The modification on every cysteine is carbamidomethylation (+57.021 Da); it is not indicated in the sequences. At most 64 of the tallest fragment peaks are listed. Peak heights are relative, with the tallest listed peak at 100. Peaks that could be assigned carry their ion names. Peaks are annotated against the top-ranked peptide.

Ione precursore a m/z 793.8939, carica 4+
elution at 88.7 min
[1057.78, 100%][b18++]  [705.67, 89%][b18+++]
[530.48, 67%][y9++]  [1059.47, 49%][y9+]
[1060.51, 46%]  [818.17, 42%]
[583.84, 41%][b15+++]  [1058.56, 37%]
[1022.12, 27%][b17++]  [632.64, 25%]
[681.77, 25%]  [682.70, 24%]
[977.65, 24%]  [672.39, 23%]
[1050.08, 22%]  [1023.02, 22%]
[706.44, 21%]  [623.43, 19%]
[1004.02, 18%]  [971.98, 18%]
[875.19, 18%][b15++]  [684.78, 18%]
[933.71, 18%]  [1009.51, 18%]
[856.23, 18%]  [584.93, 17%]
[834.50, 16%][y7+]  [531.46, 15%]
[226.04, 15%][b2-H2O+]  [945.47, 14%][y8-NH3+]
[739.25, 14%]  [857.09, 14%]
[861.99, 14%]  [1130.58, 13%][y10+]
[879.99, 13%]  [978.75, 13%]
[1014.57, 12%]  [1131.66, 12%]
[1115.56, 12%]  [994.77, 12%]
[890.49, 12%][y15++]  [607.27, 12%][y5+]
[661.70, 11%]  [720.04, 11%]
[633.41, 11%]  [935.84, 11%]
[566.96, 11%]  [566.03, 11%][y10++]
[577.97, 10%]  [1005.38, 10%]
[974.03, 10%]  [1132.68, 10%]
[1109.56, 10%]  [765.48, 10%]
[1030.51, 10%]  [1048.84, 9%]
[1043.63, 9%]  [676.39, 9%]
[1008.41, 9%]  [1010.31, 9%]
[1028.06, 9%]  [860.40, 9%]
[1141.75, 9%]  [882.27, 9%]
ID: DKICDLLVANNHFAHFFAPQNLTNMNK (prob. 90%)
Molecular formula: C141H214N40O40S2 | Calculated mass: 3171.5382 Da | Bonds covered: 6 of 26 | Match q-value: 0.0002 | Species: Homo sapiens | Measured neutral mass: 3171.546 Da | Residues whose order the peaks leave open: D1-H12, F13-H15, P19-Q20, N21-L22, T23-K27

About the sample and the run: Taxonomy: Homo sapiens. Recorded for this sample: material: blood plasma, immunodepleted of 14 abundant proteins. Digestion: trypsin. Fragmentation was carried out by CID, with LTQ Orbitrap Elite as the instrument. Fragment masses are of low resolution, good to about 0.5 m/z.